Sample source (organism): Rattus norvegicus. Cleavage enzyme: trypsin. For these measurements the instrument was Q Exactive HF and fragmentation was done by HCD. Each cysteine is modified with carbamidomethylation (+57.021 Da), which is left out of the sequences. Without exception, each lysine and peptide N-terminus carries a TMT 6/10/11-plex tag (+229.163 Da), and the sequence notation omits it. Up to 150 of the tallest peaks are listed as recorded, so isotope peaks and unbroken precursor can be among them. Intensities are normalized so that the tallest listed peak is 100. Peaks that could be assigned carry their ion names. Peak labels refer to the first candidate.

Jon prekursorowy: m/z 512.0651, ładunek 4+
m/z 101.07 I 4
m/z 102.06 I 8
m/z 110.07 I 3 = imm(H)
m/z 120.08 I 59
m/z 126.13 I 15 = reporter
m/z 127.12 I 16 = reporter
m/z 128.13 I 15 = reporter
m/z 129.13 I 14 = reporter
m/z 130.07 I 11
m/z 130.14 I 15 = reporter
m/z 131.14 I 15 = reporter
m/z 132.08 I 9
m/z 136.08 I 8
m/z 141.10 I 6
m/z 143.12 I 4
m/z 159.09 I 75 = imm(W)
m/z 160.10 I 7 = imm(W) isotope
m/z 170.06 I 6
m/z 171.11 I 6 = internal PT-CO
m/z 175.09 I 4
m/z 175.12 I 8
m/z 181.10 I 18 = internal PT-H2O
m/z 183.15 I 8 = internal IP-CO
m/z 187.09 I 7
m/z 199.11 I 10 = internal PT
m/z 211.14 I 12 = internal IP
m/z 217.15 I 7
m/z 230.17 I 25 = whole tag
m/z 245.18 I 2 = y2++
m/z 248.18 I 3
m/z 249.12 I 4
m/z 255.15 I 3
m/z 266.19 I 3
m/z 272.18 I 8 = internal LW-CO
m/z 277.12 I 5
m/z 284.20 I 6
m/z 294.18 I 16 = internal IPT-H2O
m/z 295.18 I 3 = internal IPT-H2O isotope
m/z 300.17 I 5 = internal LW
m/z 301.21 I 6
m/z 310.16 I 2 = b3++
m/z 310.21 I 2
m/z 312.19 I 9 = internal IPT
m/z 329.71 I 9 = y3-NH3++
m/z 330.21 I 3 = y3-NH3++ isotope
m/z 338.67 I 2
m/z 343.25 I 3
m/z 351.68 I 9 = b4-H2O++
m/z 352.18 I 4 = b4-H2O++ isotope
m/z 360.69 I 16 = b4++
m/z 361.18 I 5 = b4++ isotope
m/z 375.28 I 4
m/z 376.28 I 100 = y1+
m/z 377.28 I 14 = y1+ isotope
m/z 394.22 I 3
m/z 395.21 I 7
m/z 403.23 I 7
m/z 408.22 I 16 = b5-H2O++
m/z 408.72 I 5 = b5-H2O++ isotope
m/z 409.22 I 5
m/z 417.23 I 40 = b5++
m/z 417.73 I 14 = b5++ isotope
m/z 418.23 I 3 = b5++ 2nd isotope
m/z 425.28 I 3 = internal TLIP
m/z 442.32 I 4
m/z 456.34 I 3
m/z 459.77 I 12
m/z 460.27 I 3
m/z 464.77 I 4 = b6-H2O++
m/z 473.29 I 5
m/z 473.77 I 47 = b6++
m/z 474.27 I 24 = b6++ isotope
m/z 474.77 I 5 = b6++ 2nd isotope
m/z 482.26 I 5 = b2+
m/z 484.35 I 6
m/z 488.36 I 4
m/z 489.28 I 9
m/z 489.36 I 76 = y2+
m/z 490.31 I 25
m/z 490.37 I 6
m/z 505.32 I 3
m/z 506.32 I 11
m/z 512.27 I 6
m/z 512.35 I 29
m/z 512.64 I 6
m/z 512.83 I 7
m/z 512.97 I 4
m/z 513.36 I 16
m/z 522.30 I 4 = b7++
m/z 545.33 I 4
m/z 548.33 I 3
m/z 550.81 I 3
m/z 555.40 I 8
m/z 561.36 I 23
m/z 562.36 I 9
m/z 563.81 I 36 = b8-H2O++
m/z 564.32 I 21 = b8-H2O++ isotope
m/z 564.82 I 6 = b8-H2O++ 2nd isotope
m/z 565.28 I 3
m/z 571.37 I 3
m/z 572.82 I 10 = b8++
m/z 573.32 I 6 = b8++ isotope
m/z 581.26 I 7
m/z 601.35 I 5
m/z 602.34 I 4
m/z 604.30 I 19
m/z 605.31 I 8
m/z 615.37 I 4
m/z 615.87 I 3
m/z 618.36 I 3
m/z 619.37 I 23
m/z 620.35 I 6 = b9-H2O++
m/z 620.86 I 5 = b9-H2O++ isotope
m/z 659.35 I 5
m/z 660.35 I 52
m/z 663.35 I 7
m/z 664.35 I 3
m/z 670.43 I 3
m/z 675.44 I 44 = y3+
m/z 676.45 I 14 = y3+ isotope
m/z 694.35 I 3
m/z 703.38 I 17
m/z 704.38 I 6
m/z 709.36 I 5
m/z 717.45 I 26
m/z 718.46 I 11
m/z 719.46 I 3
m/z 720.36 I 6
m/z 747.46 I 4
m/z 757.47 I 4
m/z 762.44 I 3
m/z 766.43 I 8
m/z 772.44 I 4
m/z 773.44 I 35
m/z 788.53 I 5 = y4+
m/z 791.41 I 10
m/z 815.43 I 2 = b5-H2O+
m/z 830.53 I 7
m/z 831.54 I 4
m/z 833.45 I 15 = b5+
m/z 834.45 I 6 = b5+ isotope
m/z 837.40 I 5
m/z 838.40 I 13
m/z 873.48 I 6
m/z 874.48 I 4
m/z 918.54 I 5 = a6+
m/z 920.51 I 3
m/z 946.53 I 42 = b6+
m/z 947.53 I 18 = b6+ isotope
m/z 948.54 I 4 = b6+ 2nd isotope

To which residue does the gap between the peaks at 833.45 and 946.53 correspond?
Subtraction gives 113.08, which matches the residue mass of leucine or isoleucine (L/I) (113.08).

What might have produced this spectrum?
HDHTLIPTILWLK
Reliability: near certain
Apparently also in the isolation window: FLAVGLVDNTVR, 3+, precursor 511.64. Ions: y1+ (175.12), y4+ (489.28), b3+ (561.36), y5+ (604.30), y6+ (703.38), b5+ (717.45), b6+ (830.53), y8+ (873.48)